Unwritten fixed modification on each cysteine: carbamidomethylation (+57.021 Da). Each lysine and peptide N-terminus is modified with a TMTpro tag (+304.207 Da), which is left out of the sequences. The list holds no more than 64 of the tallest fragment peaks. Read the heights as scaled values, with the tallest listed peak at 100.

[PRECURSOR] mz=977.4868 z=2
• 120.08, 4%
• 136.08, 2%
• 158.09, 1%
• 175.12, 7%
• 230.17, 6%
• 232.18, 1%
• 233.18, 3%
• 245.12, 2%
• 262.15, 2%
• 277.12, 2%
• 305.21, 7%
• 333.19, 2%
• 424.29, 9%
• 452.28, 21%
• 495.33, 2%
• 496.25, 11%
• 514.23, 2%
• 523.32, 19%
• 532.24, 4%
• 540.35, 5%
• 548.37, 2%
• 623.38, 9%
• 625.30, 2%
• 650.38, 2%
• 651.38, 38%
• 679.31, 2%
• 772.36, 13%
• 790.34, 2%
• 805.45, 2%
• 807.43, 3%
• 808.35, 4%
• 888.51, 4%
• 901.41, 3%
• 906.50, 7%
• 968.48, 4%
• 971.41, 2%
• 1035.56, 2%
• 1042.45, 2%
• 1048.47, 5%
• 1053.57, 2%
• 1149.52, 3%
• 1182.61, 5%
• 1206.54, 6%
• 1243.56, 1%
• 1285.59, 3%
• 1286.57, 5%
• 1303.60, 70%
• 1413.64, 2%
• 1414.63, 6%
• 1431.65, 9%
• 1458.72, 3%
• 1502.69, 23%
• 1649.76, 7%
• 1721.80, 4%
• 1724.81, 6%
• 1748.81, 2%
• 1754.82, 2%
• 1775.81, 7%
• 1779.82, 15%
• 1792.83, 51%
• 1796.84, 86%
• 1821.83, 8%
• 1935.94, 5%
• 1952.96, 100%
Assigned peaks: 175.12 = y1+ +R, 262.15 = y2+ +S, 333.19 = y3+ +A, 496.25 = y4+ +Y, 625.30 = y5+ +E, 772.36 = y6+ +F, 901.41 = y7+ +E, 1048.47 = y8+ +F, 1149.52 = y9+ +T, 1206.54 = y10+ +G, 1303.60 = y11+ +P, 1431.65 = y12+ +Q, 1502.69 = y13+ +A, 452.28 = b1+ +F, 523.32 = b2+ +A, 651.38 = b3+ +Q, 805.45 = b5+ +PG, 906.50 = b6+ +T, 1053.57 = b7+ +F, 1182.61 = b8+ +E, 1458.72 = b10+ +FE, 158.09 = y1-NH3+, 245.12 = y2-NH3+, 1285.59 = y11-H2O+, 1286.57 = y11-NH3+, 1413.64 = y12-H2O+, 1414.63 = y12-NH3+, 1035.56 = b7-H2O+, 424.29 = a1+, 495.33 = a2+, 623.38 = a3+, 968.48 = prec-H2O++, 277.12 = int FE, 532.24 = int PGTFE, 679.31 = int PGTFEF, 120.08 = Imm-F, 136.08 = Imm-Y, 305.21 = cleaved tag
Candidate sequences:
1. FAQPGTFEFEYASR (confident)
Monoisotopic mass: 1952.9593 Da | Precursor error: -0.1 ppm | Explained intensity: 49% | Bond coverage: 13 of 13 | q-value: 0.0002 | Source protein: Paraspeckle component 1 (Pspc1, Q4KLH4) | Organism: Rattus norvegicus | Measured neutral mass: 1952.959 Da | Residues the ladder does not order: none

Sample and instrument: The biological material was derived from Rattus norvegicus. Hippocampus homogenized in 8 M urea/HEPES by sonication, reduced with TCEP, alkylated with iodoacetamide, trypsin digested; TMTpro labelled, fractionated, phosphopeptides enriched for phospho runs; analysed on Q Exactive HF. Experimental condition: material: hippocampus; time: young adult (8 weeks old at start); tmt mix: ethanol gavage and water gavage rats; fraction: 3. Digestion was done with trypsin. The mass spectrometer used for acquisition was Q Exactive HF.